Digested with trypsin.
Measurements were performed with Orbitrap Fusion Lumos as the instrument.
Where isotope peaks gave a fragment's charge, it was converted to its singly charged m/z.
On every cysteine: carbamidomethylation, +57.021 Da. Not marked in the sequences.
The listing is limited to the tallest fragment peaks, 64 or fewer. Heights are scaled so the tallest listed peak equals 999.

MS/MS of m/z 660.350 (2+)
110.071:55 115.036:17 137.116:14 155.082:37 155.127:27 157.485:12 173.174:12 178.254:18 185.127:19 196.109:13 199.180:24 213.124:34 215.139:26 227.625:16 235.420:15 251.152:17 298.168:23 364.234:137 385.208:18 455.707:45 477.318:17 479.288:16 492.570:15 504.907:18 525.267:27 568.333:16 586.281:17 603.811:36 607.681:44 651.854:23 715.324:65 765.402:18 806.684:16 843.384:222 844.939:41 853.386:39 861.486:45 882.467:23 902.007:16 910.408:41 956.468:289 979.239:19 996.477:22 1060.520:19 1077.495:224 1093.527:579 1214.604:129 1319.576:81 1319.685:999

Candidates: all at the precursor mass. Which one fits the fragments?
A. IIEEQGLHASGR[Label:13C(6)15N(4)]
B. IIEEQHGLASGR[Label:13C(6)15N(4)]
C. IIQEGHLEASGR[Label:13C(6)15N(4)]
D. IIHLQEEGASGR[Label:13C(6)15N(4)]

D fits best.

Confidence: very high
What each peak is:
* 110.071 = H immonium
* 185.127 = y1
* 199.180 = a2
* 364.234 = b3
* 477.318 = b4
* 586.281 = y6
* 603.811 = y11++
* 715.324 = y7
* 843.384 = y8
* 956.468 = y9
* 1093.527 = y10